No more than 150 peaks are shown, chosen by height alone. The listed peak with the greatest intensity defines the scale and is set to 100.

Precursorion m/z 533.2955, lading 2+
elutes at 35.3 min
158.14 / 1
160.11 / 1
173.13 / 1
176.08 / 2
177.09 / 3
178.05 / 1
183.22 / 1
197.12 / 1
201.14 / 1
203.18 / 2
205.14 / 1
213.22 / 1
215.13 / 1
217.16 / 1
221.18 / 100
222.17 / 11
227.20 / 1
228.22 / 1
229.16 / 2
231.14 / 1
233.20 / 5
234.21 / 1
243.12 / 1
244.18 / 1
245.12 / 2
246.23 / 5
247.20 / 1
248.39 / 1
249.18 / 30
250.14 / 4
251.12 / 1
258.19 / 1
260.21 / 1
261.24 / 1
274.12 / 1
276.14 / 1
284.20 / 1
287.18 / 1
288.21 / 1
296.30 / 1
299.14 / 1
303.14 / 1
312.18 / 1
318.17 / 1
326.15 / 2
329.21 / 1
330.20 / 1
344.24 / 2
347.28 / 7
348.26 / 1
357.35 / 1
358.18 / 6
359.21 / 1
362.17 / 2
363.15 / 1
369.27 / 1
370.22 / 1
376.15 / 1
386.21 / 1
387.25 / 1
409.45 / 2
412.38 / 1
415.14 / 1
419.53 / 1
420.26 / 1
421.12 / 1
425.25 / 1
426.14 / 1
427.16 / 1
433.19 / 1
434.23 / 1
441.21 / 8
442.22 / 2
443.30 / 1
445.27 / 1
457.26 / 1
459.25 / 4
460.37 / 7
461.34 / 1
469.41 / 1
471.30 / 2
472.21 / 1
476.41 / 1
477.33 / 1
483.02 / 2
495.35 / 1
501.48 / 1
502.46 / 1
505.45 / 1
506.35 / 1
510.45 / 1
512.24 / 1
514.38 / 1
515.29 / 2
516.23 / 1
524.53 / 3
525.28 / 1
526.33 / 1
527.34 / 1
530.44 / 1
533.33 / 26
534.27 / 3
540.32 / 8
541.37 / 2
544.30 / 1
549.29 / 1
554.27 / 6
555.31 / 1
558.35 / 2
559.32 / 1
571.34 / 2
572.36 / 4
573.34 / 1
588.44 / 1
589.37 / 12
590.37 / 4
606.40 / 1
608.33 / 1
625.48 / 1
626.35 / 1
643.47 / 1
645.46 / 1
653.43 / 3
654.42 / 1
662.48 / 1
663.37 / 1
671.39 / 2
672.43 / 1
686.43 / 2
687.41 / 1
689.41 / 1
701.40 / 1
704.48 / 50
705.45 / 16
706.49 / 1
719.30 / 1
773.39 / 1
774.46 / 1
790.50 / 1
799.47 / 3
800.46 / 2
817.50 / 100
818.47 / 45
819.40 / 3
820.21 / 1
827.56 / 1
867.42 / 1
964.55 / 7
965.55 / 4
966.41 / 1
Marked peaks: 246.23: y2, 347.28: y3, 460.37: y4, 589.37: y5, 704.48: y6, 817.50: y7, 409.45: y7 2+, 964.55: y8, 483.02: y8 2+, 249.18: b2, 572.36: y5-NH3, 686.43: y6-H2O, 799.47: y7-H2O, 459.25: b4-H2O, 221.18: a2, 524.53: precursor-H2O 2+, 461.34: y4 isotope, 573.34: y5-NH3 isotope, 590.37: y5 isotope, 705.45: y6 isotope, 800.46: y7-H2O isotope, 818.47: y7 isotope, 965.55: y8 isotope
Proposed sequence: TFIDELTVK (99%)
Modified residues: none; Formula: C49H80N10O16; Calculated mass: 1064.5754 Da; Intensity explained: 69%; Precursor neutral mass: 1064.576 Da; Order not shown by the fragments: V8-K9

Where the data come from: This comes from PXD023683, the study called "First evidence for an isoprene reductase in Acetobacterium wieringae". Cleaved with trypsin. Peptides were fragmented with HCD and the spectra were recorded on Orbitrap Fusion Lumos. Low-resolution MS/MS; allow 0.5 m/z on fragment masses.